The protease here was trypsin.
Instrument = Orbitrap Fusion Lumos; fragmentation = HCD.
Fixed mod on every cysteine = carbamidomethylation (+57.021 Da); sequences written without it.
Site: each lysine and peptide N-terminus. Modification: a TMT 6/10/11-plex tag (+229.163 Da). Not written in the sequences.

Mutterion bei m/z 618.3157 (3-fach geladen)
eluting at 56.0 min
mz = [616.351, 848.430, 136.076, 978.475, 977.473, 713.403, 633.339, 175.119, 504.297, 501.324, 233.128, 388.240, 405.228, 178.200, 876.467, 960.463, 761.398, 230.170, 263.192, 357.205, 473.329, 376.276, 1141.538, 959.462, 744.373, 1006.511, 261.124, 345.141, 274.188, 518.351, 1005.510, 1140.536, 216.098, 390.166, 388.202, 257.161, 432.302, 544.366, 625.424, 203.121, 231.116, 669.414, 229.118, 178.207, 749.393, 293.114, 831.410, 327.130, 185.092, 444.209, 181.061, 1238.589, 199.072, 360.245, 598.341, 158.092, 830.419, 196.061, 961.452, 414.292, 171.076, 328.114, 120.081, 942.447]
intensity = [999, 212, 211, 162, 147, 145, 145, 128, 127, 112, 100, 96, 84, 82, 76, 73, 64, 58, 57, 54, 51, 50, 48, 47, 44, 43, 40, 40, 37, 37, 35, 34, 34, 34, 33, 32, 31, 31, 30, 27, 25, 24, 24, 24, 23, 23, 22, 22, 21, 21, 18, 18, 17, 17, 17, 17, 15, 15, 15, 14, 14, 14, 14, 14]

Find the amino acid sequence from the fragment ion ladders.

Taking the precursor at m/z 618.3157 with its charge of 3+, we get a neutral mass of 1851.925 Da.

y ladder, starting at 19.018 for water plus a proton, read from the C-terminus:
y1 175.119: +156.101 = R
y2 274.188: +99.069 = V
y3 405.228: +131.040 = M
y4 504.297: +99.069 = V
y5 633.339: +129.042 = E
y6 761.398: +128.059 = Q
y7 848.430: +87.032 = S
y8 977.473: +129.043 = E
y9 1140.536: +163.063 = Y
Intact peptide (MH+) less the final y ion: 712.40 = a gap (residues unknown)

Reading the b ions from the N-terminus, with a proton (1.007) as the start:
b2 388.240: +387.233 = a gap that may be A + S, or G + T, after taking off the terminal +229.16 (this step gives no order)
b3 501.324: +113.084 = L/I
b4 616.351: +115.027 = D
b5 713.403: +97.052 = P
b6 876.467: +163.064 = Y
b7 1005.510: +129.043 = E

What the steps support is [387.233 Da]LDPYESQEVMVR; they leave the rest open. Read L as L or I.

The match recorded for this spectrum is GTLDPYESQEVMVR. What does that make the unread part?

387.233: (tmt)-GT, 387.232 by calculation
Total: 1851.924 Da calculated, 1851.925 Da from the precursor.

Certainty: 0.99
Interpreted peaks:
immonium Y: 136.076
y1-NH3: 158.092
y1: 175.119
int(VM-CO): 203.121
int(SQ): 216.098
int(LD): 229.118
whole tag: 230.170
int(VM): 231.116
int(PY-CO): 233.128
y2-NH3: 257.161
int(PY): 261.124
y2: 274.188
int(YE): 293.114
int(ESQ-H2O): 327.130
int(ESQ): 345.141
a2: 360.245
y3-NH3: 388.202
b2: 388.240
int(PYE): 390.166
y3: 405.228
int(SQEV): 444.209
a3: 473.329
b3: 501.324
y4: 504.297
b4-H2O: 598.341
b4: 616.351
y5: 633.339
b5: 713.403
y6-NH3: 744.373
y6: 761.398
y7-H2O: 830.419
y7-NH3: 831.410
y7: 848.430
b6: 876.467
y8-H2O: 959.462
y8: 977.473
y8 M+1: 978.475
b7: 1005.510
b7 M+1: 1006.511
y9: 1140.536